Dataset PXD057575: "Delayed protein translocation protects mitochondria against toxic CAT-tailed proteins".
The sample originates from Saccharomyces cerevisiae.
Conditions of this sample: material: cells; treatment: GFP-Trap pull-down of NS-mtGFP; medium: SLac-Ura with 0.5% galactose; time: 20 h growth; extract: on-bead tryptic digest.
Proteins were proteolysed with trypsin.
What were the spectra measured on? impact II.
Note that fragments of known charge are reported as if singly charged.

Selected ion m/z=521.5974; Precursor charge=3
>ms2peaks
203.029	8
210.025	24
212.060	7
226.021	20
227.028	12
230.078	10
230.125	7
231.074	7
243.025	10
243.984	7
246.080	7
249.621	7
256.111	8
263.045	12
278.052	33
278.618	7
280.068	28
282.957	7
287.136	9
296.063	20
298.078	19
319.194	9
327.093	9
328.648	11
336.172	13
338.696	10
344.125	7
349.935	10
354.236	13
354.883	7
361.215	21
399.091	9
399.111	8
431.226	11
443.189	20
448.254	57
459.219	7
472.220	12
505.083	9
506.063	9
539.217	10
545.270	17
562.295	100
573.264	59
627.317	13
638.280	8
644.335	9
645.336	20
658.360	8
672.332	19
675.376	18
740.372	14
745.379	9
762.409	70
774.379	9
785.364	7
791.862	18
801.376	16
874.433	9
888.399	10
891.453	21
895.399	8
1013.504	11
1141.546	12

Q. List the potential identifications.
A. TKNDNVESLNSSVR, 99%

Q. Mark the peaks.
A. 230.078 [int(ND)], 278.618 [b5-17^2+], 287.136 [b5^2+], 361.215 [y3], 431.226 [y4-17], 443.189 [int(NDNV)], 448.254 [y4], 459.219 [b4], 545.270 [y5-17], 562.295 [y5], 573.264 [b5], 644.335 [a6], 658.360 [y6-17], 672.332 [b6], 675.376 [y6], 745.379 [y7-17], 762.409 [y7], 801.376 [b7], 874.433 [y8-17], 888.399 [b8], 891.453 [y8]